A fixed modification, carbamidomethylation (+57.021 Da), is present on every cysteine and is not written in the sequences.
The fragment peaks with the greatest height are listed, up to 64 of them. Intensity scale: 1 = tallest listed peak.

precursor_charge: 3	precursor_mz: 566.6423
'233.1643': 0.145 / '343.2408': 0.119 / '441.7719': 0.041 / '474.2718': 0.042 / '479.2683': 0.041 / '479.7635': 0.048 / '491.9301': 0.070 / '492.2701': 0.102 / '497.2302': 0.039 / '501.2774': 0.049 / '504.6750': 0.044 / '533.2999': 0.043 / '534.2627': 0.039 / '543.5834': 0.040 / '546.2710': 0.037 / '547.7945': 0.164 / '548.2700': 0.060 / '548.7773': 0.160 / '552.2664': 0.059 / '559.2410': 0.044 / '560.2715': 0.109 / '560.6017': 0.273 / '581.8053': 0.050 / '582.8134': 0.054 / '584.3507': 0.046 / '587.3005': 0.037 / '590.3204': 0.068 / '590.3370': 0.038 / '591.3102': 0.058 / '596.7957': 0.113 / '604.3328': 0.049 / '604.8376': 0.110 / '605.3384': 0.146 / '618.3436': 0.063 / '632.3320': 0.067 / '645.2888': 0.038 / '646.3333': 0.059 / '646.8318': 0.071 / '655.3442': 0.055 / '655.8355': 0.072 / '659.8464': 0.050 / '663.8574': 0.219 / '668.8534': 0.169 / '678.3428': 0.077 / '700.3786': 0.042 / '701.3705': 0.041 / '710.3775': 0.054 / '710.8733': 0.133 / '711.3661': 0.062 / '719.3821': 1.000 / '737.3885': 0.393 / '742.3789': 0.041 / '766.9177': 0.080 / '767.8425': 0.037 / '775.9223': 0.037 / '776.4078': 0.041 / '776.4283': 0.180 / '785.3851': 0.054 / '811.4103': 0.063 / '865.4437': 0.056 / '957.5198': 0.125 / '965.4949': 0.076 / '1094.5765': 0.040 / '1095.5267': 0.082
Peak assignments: 233.16 is a2, 343.24 is y3, 474.27 is y4, 479.27 is y8²⁺, 492.27 is HTRP internal, 547.79 is y9²⁺, 604.33 is b5, 659.85 is y11-H2O²⁺, 668.85 is y11²⁺, 678.34 is b11²⁺, 700.38 is y6, 710.38 is y12-H2O²⁺, 710.87 is y12-NH3²⁺, 719.38 is y12²⁺, 766.92 is y13-H2O²⁺, 775.92 is y13²⁺, 776.41 is b13²⁺, 957.52 is y8, 1094.58 is y9
Match: FITELHTRPEMPVK [99%]
Modified residues: none
Elemental formula: C77H124N20O21S
Theoretical neutral mass: 1696.8971 Da
Error: +4.7 ppm
Explained intensity: 41%
Bonds covered: 9 of 13
Neutral mass: 1696.905 Da
Cleavage: one end was not made by the enzyme
Order not fixed by the main ion series: E4-L5, T7-R8, P9-E10, P12-V13

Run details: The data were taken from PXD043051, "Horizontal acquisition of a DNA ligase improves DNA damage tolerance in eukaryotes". In terms of species, the sample is from Adineta vaga. Recorded for this sample: material: whole animal soluble protein extract. Protease for the digest: trypsin. Instrument: timsTOF Pro.